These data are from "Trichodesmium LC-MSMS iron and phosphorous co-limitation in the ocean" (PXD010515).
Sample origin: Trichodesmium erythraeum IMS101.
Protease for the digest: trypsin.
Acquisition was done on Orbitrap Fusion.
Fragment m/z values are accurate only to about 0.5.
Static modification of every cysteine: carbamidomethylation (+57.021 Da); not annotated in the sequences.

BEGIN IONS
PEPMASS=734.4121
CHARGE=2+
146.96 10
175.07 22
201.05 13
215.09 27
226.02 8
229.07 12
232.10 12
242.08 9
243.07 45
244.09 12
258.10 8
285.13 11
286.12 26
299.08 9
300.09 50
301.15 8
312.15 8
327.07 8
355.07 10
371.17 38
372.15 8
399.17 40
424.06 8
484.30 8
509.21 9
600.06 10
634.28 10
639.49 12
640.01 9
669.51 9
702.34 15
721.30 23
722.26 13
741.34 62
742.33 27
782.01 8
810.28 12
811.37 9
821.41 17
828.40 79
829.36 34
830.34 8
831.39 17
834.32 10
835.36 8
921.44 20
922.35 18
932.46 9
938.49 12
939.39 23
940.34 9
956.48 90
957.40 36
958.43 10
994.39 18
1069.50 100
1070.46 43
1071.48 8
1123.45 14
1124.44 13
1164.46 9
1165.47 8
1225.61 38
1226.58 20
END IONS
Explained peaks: y1 (175.07) | y6 (741.34) | y7 (828.40) | y8 (956.48) | y9 (1069.50) | y11 (1225.61) | b2 (243.07) | b3 (300.09) | b4 (399.17) | b11 (1164.46) | y2-H2O (286.12) | y8-H2O (938.49) | y8-NH3 (939.39) | a2 (215.09) | a5 (484.30) | y6 2+ or a4 (371.17) | y6 13C (742.33) | y7 13C (829.36) | y8-NH3 13C (940.34) | y8 13C (957.40) | y9 13C (1070.46) | b11 13C (1165.47) | y11 13C (1226.58)
Peptide candidates: {"IEGVIQSPQLVER": 0.99}
Precursor error: +0.2 ppm
Bond coverage: 8 of 12
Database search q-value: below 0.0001
Source protein: Thioredoxin (Tery_3437, Q10YZ4)
Position in protein: 88-100
Species: Trichodesmium erythraeum
Measured neutral mass: 1466.810 Da
Residues whose order the peaks leave open: I1-E2, P8-V11